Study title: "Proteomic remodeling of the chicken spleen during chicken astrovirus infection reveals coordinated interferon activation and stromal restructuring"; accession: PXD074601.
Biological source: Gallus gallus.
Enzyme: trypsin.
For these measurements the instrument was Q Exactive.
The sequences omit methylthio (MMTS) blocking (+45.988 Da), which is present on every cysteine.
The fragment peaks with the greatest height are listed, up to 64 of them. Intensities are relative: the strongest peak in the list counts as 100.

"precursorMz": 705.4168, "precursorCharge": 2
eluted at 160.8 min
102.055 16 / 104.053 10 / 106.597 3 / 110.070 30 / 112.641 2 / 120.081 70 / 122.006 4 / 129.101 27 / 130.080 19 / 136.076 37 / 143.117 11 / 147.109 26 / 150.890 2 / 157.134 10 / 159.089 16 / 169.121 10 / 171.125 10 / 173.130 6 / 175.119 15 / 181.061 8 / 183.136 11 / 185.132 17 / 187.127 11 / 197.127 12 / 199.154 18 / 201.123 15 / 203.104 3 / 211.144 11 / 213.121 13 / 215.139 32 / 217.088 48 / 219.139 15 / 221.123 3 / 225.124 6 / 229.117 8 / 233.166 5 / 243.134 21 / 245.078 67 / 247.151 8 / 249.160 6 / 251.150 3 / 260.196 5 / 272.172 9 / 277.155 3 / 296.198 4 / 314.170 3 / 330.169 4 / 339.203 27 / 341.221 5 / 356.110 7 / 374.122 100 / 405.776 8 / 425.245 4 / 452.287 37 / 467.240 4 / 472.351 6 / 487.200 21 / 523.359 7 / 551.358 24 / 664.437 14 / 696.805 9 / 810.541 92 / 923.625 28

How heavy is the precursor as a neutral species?
Neutral mass: 1408.819 Da; formula: (m/z − 1.00728) × 2.

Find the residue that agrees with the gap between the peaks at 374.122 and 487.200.
The two peaks differ by 113.078; this matches leucine or isoleucine (L/I), residue mass 113.084.

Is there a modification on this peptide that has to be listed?
No reportable modification.

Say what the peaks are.
260.196: y2, 472.351: y4, 810.541: y7, 405.776: y7^2, 923.625: y8, 245.078: b2, 374.122: b3, 487.200: b4, 129.101: y1-H2O, 356.110: b3-H2O, 339.203: internal PLQ, 341.221: internal QLV, 452.287: internal LPLQ, 551.358: internal PLQLV, 664.437: internal PLQLVL, 102.055: imm E

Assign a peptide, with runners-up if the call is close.
1. DEELLPLQLVLK, very strong

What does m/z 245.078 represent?
The annotation at m/z 245.078 is b2, which stands for the first 2 residues (DE), charge 1+.

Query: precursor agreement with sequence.
The calculated m/z comes out at 705.4161, for an error of +0.9 ppm.